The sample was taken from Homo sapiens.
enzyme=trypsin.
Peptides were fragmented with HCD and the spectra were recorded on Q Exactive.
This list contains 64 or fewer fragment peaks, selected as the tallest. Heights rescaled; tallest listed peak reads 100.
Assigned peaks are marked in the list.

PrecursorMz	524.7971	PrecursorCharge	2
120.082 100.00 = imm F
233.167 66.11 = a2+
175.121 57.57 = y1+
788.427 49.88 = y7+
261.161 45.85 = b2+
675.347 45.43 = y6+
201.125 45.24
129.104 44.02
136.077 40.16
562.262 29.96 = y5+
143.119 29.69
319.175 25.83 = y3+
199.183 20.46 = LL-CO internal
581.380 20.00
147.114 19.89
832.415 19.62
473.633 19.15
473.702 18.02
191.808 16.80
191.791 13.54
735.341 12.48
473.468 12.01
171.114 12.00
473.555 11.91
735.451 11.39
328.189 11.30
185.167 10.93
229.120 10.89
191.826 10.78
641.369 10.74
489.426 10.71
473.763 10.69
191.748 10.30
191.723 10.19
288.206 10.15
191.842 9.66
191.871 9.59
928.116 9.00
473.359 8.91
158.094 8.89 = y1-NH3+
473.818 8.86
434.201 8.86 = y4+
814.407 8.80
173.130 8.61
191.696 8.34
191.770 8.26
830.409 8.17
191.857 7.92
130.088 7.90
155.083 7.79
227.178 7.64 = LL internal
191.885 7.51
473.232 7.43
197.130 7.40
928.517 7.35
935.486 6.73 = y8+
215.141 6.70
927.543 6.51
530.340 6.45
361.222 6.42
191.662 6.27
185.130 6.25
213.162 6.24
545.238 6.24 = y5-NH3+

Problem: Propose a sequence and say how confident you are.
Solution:
* LFLLQDSGR - 0.99